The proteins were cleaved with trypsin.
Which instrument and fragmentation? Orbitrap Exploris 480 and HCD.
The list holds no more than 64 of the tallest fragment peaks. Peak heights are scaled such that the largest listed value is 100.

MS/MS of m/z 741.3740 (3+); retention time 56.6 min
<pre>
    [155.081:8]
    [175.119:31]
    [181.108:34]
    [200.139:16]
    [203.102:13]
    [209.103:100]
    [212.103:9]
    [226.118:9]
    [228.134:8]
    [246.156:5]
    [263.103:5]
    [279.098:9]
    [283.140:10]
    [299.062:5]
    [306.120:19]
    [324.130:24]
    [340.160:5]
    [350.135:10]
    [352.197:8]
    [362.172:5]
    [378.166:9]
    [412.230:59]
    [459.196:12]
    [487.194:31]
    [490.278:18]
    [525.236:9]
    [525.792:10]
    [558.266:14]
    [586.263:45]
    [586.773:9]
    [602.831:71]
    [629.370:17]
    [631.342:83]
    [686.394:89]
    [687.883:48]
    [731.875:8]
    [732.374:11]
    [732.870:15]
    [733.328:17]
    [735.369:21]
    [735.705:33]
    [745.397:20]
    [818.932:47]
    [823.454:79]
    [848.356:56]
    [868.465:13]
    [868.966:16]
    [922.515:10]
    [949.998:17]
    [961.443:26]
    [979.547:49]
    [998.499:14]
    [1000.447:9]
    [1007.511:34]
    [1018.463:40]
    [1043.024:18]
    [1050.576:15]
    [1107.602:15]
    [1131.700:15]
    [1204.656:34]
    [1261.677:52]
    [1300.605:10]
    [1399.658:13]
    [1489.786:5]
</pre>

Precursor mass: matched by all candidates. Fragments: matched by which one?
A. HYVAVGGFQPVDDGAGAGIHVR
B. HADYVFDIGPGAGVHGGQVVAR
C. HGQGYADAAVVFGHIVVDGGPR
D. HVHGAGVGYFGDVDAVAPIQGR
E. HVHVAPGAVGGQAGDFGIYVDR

B (HADYVFDIGPGAGVHGGQVVAR). Ion types: b and y; matched: 2 for A, 36 for B, 2 for C, 2 for D and 3 for E.

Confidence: 99%
Annotated peaks: 155.081 internal-GP, 175.119 y1+, 181.108 a2+, 200.139 internal-QV-CO, 209.103 b2+, 212.103 internal-GPG, 226.118 internal-PGA, 228.134 internal-QV, 246.156 y2+, 263.103 internal-FD, 279.098 internal-DY, 283.140 internal-GPGA, 306.120 b3-H2O+, 324.130 b3+, 350.135 internal-ADY, 362.172 internal-VFD, 378.166 internal-DYV, 412.230 y8++, 459.196 a4+, 487.194 b4+, 490.278 y10++, 525.236 internal-DYVF, 525.792 y11++, 558.266 b10++, 586.263 b5+, 586.773 b11++, 602.831 y13++, 629.370 y6+, 631.342 y14++, 686.394 y7+, 687.883 y15++, 733.328 b6+, 735.369 parent-H2O+++, 735.705 parent-NH3+++, 745.397 y16++, 818.932 y17++, 823.454 y8+, 848.356 b7+, 868.465 y18++, 868.966 y18++ isotope, 922.515 y9+, 949.998 y19++, 961.443 b8+, 979.547 y10+, 998.499 y20-H2O++, 1000.447 b9-H2O+, 1007.511 y20++, 1018.463 b9+, 1043.024 y21++, 1050.576 y11+, 1107.602 y12+, 1204.656 y13+, 1261.677 y14+, 1300.605 b13+, 1399.658 b14+, 1489.786 y16+